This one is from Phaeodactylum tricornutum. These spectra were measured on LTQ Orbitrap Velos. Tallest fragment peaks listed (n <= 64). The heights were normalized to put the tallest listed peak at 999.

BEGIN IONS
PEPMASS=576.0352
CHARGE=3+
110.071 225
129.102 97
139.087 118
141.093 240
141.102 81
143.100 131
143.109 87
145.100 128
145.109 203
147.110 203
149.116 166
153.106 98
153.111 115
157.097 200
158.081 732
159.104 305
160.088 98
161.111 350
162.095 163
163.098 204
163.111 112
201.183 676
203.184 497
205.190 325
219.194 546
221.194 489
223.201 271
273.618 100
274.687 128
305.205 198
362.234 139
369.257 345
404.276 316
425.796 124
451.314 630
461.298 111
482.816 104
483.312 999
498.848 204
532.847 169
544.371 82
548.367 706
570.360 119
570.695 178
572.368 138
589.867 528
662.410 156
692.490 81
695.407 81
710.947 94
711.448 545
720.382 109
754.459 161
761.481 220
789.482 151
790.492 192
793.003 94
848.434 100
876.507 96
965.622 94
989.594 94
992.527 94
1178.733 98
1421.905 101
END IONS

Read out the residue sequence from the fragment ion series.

The 3+ precursor at m/z 576.0352 corresponds to a neutral mass of 1725.084 Da.

The y ions, taken from the C-terminus, build up from water plus a proton (19.018):
y1 451.314: +432.296 = K(+304.21)
y2 548.367: +97.053 = P
y3 662.410: +114.043 = N
y4 761.481: +99.071 = V
y5 876.507: +115.026 = D
y6 989.594: +113.087 = L/I
Final y -> MH+: 736.50 = K(+304.21) with the terminal +304.21

Stepping through the b ions from the N-terminus, beginning from a proton (1.007):
b? 965.622: +964.615 = a gap of unknown composition
b? 1178.733: +213.111 = a gap (could be G + R, or N + V, in either order)
From: last b ion; to: whole peptide (MH+ - H2O); difference: 529.35 = a gap (could be K(+304.21) + P, in either order)

The matched peptide reads [+304.2054]-K[+304.2054]IDVNPK[+304.2054] and has a calculated mass of 1725.092 Da. These steps cannot tell L from I.

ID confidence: near certain
What each peak is: 483.312 is b3(2+), 548.367 is y2, 451.314 is y1, 589.867 is b5(2+), 369.257 is b1(2+), 761.481 is y4, 570.695 is p-17(3+) isotope, 532.847 is b4(2+), 662.410 is y3, 274.687 is y2(2+), 425.796 is b2(2+), 570.360 is p-17(3+), 1178.733 is b5, 876.507 is y5, 989.594 is y6, 965.622 is b3